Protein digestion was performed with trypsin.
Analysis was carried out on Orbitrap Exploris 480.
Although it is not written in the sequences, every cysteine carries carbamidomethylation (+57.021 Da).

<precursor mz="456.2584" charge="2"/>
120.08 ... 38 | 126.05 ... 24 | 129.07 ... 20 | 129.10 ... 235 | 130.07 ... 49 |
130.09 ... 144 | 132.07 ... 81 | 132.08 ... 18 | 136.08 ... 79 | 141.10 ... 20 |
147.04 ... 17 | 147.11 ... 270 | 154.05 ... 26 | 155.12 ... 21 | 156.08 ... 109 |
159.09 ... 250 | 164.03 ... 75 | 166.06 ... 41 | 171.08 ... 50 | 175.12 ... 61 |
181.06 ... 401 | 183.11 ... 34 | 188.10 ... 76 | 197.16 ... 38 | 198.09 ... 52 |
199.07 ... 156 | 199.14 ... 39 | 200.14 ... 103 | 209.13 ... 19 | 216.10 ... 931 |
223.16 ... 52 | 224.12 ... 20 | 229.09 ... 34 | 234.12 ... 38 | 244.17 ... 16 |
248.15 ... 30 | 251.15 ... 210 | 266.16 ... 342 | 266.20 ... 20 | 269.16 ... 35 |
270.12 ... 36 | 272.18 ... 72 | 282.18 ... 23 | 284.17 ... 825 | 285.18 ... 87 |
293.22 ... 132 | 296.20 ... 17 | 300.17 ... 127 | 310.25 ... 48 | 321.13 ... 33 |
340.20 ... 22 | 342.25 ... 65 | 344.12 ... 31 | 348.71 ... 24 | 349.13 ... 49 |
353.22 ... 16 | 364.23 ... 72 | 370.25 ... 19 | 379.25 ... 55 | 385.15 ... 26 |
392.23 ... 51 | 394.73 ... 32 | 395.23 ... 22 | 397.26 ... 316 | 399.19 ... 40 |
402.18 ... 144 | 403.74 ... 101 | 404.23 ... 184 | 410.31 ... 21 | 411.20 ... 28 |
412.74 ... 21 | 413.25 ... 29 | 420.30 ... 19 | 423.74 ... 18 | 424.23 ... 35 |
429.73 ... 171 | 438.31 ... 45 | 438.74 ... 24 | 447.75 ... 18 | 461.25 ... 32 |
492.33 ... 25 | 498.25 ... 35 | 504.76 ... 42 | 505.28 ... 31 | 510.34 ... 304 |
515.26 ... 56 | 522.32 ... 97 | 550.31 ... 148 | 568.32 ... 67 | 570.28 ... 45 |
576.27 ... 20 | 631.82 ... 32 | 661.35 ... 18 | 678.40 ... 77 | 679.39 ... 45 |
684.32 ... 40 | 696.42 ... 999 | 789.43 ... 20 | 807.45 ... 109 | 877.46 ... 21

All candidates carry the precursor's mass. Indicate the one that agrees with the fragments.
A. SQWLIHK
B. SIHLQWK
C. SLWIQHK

Candidate A.

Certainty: 0.99
What each peak is: y5 = 696.42; b2 = 216.10; y2 = 284.17; y2-H2O = 266.16; y3 = 397.26; y4 = 510.34; y1 = 147.11; W immonium = 159.09; y1-H2O = 129.10; int IH = 251.15; y6-NH3++ = 404.23; b2-NH3 = 199.07; int WLIH = 550.31; y1-NH3 = 130.09; b3 = 402.18; int WL = 300.17; y6-NH3 = 807.45; a2 = 188.10; int LIH = 364.23; int WL-CO = 272.18; b4 = 515.26; y3-H2O = 379.25; b2-H2O = 198.09; int IH-CO = 223.16; y5-NH3 = 679.39; b3-NH3 = 385.15; y4-H2O = 492.33; y5++ = 348.71; y5-NH3++ = 340.20; y6++ = 412.74; p-NH3++ = 447.75